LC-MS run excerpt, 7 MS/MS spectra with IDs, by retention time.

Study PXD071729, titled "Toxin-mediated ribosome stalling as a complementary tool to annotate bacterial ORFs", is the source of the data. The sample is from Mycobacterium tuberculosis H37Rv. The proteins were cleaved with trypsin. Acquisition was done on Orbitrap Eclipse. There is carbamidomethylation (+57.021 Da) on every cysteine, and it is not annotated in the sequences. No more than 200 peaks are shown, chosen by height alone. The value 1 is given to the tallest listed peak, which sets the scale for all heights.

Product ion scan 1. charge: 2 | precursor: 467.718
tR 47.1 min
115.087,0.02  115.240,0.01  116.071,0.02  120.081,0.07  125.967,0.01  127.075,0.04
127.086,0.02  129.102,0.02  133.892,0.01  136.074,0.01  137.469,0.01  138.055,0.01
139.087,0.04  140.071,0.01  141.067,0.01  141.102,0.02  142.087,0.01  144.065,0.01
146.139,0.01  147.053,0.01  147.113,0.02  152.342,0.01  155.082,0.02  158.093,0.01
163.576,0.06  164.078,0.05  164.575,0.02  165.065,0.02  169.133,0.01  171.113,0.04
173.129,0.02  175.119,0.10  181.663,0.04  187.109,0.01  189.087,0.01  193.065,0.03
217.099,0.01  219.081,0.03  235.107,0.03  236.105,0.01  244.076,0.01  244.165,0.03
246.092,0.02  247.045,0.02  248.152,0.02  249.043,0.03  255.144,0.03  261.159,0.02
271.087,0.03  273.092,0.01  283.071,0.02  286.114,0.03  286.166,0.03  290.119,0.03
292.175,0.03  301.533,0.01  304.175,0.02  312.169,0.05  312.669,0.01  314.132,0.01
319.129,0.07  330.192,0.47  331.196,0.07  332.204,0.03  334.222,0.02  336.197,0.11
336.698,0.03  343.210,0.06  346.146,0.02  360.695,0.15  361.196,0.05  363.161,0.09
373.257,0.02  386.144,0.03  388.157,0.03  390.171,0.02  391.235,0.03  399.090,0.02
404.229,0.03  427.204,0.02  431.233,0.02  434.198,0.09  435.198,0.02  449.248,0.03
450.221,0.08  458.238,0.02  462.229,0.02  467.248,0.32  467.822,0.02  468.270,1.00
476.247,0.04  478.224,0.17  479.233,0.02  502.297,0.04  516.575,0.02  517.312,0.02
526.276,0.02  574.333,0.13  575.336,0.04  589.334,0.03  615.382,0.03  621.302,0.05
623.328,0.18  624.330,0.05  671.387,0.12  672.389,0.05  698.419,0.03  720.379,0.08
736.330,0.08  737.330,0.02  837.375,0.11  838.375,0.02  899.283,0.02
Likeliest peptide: PTDYDAPR 0.90
Peak assignments: 136.07 Imm-Y; 158.09 y1-NH3; 171.11 a2; 175.12 y1; 255.14 y2-NH3; 314.13 b3; 343.21 y3; 458.24 y4; 621.30 y5; 736.33 y6; 737.33 y6 iso1; 837.38 y7; 838.38 y7 iso1

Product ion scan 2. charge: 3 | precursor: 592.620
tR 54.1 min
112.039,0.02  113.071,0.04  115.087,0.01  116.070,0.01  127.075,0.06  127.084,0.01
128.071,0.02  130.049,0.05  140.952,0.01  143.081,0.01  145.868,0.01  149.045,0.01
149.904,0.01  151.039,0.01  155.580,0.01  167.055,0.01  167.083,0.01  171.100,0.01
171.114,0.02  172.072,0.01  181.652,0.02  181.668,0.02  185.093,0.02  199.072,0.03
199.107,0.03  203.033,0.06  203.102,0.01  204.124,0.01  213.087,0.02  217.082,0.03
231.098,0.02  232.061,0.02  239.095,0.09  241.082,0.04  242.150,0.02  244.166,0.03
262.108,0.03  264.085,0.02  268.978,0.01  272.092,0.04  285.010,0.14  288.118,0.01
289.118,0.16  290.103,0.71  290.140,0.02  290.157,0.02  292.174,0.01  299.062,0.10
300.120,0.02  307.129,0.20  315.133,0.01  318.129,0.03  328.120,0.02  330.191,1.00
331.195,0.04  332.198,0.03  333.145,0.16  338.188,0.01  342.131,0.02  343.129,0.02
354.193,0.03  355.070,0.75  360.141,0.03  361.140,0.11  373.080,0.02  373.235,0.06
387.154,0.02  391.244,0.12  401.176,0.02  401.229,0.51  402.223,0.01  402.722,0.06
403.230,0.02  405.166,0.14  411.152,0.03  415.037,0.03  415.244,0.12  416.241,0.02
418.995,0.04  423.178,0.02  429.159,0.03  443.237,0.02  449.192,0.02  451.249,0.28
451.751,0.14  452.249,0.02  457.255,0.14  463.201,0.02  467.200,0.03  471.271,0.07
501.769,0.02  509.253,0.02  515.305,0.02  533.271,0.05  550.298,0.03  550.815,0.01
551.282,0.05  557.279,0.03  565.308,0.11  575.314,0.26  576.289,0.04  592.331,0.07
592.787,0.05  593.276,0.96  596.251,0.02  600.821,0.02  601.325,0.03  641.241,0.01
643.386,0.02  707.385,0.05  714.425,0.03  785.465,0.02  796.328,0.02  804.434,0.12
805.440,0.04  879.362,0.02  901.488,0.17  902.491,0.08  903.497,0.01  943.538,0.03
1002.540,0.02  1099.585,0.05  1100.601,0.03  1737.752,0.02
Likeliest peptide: (ac)-SETSETPTPPPHQTPK 0.90
Peak assignments: 130.05 b1; 231.10 a2; 241.08 b2-H2O; 244.17 y2; 342.13 b3-H2O; 354.19 y6++; 360.14 b3; 402.72 y7++; 429.16 b4-H2O; 451.25 y8++; 451.75 y8++ iso1; 452.25 y8++ iso2; 501.77 y9++; 550.30 y10++; 600.82 y11++; 601.33 y11++ iso1; 707.39 y6; 804.43 y7; 805.44 y7 iso1; 901.49 y8; 902.49 y8 iso1; 903.50 y8 iso2; 1002.54 y9; 1099.59 y10

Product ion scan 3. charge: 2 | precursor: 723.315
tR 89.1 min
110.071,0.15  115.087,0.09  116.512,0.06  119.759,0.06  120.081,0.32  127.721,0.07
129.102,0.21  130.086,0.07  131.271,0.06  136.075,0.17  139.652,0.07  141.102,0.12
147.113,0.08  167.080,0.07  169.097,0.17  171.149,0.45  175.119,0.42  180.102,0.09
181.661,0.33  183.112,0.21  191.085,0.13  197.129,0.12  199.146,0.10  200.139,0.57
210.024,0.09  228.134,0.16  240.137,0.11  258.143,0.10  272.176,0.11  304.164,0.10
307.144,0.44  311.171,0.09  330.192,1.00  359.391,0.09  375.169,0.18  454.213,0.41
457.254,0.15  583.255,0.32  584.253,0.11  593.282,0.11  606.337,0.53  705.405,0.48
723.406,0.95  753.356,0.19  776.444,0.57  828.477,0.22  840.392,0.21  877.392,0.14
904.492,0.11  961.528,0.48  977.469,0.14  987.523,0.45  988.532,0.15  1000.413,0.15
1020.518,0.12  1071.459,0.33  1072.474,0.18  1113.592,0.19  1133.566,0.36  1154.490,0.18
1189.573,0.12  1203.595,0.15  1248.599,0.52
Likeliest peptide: NLM(ox)ACSGIEFCK 0.99
Peak assignments: 120.08 Imm-F; 129.10 y1-H2O; 130.09 y1-NH3; 147.11 y1; 200.14 a2; 228.13 b2; 258.14 internal SGI; 307.14 y2; 311.17 b3-CH4SO; 375.17 b3; 454.21 y3; 583.26 y4; 584.25 y4 iso1; 753.36 y6; 840.39 y7; 1000.41 y8; 1071.46 y9; 1154.49 y10-CH4SO
Likely also present: VVDGDGQAVGGAFVR [z=2] - 175.12 y1; 199.15 b2; 606.34 y6; 705.41 y7; 776.44 y8; 961.53 y10; 1133.57 y12; 1248.60 y13

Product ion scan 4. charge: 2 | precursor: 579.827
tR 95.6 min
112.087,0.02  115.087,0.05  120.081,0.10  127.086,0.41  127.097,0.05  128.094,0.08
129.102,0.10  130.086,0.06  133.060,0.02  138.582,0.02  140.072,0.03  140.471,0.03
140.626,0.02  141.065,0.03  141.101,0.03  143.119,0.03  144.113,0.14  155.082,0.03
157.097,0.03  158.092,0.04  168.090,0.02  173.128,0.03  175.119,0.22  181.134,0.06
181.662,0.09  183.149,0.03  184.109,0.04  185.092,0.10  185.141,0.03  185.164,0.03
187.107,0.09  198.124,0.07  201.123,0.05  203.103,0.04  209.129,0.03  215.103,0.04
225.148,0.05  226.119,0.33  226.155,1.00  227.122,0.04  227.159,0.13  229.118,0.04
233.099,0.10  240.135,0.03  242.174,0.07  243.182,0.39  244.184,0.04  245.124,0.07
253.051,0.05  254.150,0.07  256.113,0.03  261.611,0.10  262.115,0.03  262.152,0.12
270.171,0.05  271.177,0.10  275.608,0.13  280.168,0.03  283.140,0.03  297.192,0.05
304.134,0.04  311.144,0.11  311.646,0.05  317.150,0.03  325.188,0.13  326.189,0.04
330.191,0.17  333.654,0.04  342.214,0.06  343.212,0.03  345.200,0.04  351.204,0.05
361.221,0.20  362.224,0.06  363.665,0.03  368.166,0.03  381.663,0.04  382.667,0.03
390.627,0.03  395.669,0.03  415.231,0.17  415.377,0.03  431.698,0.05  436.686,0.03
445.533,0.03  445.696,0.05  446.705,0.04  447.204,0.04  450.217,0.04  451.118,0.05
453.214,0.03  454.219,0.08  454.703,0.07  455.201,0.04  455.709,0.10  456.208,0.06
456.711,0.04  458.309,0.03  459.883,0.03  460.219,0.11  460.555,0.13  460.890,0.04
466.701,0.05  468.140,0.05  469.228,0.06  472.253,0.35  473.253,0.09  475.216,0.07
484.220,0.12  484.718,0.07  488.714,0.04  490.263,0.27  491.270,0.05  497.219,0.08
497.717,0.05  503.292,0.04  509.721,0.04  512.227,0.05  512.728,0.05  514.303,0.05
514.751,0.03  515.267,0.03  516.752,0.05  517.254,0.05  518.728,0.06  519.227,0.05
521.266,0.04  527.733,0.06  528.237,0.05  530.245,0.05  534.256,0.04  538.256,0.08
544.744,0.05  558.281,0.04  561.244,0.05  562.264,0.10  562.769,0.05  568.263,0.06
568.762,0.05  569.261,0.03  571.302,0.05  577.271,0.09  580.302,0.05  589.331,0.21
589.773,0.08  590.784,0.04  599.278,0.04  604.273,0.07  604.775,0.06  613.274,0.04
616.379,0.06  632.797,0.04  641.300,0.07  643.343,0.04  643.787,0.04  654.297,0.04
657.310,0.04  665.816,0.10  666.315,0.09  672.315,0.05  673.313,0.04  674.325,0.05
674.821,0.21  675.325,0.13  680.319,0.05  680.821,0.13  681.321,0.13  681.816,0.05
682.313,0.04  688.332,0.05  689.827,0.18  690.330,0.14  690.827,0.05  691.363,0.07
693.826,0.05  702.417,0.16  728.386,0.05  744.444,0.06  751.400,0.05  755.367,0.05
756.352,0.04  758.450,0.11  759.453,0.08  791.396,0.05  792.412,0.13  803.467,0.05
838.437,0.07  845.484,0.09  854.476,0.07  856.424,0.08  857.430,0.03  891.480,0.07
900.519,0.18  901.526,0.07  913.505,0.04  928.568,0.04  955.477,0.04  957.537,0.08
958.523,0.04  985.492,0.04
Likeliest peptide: DVVTQLAAVSR 0.90
Peak assignments: 112.09 Imm-R-NH3; 158.09 y1-NH3; 175.12 y1; 187.11 a2; 215.10 b2; 245.12 y2-NH3; 262.15 y2; 343.21 y3-H2O; 361.22 y3; 362.22 y3 iso1; 415.23 y4-NH3; 503.29 y5; 616.38 y6; 744.44 y7; 845.48 y8

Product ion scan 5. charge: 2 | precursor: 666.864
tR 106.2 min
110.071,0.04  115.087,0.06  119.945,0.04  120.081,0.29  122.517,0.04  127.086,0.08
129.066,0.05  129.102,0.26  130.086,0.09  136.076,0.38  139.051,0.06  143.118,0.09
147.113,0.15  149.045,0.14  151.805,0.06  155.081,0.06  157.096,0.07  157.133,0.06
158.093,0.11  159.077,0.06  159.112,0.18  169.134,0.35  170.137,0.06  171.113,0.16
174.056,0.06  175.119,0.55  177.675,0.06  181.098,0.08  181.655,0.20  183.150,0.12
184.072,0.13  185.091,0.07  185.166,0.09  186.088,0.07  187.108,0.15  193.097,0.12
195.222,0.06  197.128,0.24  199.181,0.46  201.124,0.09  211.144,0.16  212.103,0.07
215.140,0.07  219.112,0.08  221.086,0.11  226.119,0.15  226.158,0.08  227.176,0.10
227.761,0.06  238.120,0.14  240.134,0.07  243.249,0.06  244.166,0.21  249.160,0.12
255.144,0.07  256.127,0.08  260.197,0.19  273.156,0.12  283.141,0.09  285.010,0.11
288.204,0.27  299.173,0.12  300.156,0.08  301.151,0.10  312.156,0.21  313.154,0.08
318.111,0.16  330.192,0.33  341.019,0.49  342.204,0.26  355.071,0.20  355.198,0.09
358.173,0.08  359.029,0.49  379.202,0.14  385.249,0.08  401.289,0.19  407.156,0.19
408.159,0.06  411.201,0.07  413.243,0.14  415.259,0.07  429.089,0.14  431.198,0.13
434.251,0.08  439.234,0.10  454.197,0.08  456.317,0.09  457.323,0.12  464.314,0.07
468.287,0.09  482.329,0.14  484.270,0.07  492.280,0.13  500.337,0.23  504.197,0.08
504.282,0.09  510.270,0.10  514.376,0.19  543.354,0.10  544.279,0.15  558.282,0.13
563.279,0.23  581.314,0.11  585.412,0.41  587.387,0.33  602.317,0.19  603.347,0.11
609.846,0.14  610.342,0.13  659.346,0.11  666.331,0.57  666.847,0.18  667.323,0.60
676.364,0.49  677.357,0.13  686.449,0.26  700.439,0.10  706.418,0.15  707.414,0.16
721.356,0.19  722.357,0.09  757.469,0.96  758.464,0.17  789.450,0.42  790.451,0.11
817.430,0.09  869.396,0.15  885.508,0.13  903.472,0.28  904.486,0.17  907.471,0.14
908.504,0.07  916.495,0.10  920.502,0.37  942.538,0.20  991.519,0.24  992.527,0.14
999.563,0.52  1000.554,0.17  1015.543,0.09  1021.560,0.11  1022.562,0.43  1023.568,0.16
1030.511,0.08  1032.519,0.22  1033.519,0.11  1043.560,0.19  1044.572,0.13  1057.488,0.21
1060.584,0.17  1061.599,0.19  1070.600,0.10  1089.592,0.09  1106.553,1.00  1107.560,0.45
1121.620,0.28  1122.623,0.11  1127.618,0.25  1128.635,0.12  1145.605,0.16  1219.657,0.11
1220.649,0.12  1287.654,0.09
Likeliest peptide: IIDAMILTTGER 0.99
Peak assignments: 158.09 y1-NH3; 175.12 y1; 199.18 a2; 227.18 b2; 300.16 internal IDA; 318.11 internal DAM; 342.20 b3; 385.25 a4; 413.24 b4; 431.20 internal IDAM; 544.28 b5; 563.28 y5; 659.35 y6-NH3; 676.36 y6; 789.45 y7; 790.45 y7 iso1; 903.47 y8-NH3; 920.50 y8; 991.52 y9; 992.53 y9 iso1; 1106.55 y10; 1107.56 y10 iso1; 1219.66 y11
Likely also present: GSGVGVAALCGAGGQGDALILR [z=3] - 288.20 y2; 301.15 b4; 358.17 b5; 401.29 y3; 514.38 y4; 585.41 y5; 700.44 y6; 942.54 y9; 999.56 y10; 1070.60 y11; 1127.62 y12; 1287.65 y13

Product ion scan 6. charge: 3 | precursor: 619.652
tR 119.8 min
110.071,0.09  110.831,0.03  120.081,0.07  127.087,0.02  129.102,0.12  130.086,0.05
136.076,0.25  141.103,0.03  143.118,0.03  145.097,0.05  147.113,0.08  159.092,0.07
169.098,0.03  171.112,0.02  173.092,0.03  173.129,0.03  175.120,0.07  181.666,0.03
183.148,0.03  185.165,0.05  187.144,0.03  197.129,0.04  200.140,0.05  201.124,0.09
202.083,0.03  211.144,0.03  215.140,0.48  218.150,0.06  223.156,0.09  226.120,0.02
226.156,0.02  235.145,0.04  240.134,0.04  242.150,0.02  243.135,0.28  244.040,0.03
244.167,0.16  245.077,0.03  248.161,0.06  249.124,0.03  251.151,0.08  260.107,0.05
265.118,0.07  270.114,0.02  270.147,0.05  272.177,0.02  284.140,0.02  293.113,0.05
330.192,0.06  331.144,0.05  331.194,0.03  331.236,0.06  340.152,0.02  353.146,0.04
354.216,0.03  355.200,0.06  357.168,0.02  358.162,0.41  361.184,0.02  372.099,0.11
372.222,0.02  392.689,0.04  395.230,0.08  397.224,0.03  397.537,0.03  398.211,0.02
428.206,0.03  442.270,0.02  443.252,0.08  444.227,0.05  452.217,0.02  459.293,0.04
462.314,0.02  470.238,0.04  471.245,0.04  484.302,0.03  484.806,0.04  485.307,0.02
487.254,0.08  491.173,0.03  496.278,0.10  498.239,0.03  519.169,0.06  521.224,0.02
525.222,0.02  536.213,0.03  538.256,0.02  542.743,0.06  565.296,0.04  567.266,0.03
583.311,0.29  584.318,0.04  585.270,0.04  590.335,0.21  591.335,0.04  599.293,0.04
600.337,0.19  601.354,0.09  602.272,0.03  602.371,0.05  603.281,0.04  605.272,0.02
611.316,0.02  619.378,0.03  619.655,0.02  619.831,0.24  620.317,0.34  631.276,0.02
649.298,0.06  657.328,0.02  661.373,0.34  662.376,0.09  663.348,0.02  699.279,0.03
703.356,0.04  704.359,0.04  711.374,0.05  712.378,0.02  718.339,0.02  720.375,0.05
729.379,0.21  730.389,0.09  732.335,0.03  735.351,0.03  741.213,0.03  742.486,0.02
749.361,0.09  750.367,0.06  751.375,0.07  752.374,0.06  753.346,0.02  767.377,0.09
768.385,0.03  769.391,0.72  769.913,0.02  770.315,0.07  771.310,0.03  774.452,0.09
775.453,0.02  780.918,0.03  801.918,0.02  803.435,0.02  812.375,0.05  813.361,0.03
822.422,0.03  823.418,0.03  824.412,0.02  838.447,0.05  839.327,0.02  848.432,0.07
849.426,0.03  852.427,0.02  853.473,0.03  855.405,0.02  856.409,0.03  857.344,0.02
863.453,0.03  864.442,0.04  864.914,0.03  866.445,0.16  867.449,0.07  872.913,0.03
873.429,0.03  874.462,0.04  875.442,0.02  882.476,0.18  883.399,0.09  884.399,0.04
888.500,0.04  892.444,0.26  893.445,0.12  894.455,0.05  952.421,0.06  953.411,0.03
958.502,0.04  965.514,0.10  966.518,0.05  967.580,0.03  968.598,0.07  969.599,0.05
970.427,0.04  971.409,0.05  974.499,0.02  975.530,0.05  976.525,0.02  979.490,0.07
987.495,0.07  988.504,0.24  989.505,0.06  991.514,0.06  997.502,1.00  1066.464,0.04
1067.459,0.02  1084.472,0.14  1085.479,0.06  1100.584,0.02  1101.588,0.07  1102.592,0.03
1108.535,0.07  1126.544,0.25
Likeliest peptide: LPWPDGTVVYELDQPK 0.99
Peak assignments: 129.10 y1-H2O; 130.09 y1-NH3; 136.08 Imm-Y; 147.11 y1; 159.09 Imm-W; 183.15 a2; 211.14 b2; 226.16 y2-H2O; 244.17 y2; 340.15 internal ELD-H2O; 354.22 y3-H2O; 355.20 y3-NH3; 358.16 internal ELD; 372.22 y3; 397.22 b3; 487.25 y4; 521.22 internal YELD; 583.31 y5-NH3; 584.32 y5-NH3 iso1; 600.34 y5; 619.66 parent+++; 711.37 y6-H2O; 712.38 y6-H2O iso1; 729.38 y6; 730.39 y6 iso1; 749.36 b7-H2O; 750.37 b7-H2O iso1; 767.38 b7; 768.39 b7 iso1; 838.45 a8; 848.43 b8-H2O; 866.45 b8; 867.45 b8 iso1; 892.44 y7; 893.45 y7 iso1; 894.46 y7 iso2; 965.51 b9; 966.52 b9 iso1; 991.51 y8
Likely also present: IPEHGDYASNLAMQLAK [z=3] - 218.15 y2; 331.24 y3; 459.29 y4; 590.34 y5; 649.30 b6; 661.37 y6; 774.45 y7; 883.40 b8; 888.50 y8; 970.43 b9; 975.53 y9; 1084.47 b10

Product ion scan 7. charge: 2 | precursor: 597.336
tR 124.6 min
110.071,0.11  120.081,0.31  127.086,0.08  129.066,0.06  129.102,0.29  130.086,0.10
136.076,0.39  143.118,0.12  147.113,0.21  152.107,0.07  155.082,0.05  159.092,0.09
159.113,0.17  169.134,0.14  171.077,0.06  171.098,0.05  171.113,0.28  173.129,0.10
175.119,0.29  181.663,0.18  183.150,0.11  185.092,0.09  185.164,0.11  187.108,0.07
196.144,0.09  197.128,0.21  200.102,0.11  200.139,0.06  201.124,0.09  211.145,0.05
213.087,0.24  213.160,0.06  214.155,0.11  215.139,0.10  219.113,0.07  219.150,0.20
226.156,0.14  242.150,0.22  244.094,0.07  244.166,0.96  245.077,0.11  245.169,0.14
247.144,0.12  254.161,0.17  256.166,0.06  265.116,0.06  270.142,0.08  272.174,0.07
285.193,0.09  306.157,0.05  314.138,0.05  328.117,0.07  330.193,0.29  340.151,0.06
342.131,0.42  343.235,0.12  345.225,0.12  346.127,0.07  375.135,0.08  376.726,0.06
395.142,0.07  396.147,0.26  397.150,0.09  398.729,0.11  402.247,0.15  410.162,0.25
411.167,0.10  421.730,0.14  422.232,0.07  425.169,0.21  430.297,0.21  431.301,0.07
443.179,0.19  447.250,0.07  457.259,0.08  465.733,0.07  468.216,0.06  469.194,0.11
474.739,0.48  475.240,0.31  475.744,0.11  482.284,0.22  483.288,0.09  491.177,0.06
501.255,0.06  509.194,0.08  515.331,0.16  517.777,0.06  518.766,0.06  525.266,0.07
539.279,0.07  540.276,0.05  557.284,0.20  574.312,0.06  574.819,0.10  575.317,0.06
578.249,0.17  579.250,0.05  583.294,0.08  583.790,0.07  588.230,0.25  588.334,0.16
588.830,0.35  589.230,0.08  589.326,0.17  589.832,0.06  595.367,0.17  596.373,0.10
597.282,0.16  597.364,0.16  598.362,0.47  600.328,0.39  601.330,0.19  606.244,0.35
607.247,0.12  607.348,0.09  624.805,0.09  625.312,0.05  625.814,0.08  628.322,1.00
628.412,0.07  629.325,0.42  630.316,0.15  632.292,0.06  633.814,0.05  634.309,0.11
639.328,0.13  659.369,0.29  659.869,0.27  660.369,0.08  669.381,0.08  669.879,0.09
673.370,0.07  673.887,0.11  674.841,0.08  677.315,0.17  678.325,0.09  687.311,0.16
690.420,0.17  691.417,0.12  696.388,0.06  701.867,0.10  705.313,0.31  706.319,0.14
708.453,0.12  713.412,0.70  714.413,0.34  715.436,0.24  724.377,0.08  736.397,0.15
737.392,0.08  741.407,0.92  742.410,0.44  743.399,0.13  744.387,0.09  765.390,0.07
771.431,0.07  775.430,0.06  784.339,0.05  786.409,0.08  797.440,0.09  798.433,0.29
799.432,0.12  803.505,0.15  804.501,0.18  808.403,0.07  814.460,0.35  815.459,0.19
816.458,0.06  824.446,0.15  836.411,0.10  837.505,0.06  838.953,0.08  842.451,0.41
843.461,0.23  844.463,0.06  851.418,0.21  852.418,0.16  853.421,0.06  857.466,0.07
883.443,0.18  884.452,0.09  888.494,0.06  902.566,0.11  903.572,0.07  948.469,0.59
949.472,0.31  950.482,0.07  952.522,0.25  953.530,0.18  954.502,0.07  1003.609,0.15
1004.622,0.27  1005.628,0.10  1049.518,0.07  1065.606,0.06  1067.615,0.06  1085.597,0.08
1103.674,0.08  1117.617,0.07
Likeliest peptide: QLDELLHAVR 0.90
Peak assignments: 110.07 Imm-H; 175.12 y1; 214.16 a2; 242.15 b2; 340.15 b3-NH3; 345.23 y3; 469.19 b4-NH3; 482.28 y4; 483.29 y4 iso1; 588.33 parent-H2O++; 595.37 y5; 596.37 y5 iso1; 708.45 y6; 952.52 y8; 953.53 y8 iso1; 1065.61 y9
Likely also present: LGAAMGADVTVLSQSLKK [z=3] - 147.11 y1; 171.11 b2; 687.31 b8; 690.42 y6; 902.57 y8; 1003.61 y9